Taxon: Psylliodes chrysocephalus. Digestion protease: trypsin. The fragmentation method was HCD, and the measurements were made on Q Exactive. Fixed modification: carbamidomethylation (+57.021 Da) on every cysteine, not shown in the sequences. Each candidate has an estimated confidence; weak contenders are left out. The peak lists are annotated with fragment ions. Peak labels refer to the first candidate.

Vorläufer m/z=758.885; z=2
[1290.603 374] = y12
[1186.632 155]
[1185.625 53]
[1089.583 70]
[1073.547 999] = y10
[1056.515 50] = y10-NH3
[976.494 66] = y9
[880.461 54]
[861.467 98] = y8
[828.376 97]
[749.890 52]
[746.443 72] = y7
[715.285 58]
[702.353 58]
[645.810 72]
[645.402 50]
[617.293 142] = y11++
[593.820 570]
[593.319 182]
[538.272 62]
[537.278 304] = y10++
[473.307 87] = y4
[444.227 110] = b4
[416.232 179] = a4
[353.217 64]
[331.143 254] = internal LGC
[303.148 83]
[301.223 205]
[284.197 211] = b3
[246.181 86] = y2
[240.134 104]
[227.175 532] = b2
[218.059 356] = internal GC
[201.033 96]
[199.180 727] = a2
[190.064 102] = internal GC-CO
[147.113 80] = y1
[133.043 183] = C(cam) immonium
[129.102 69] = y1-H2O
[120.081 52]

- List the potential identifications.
  ILGCPDDTTANIVK - confident, 99%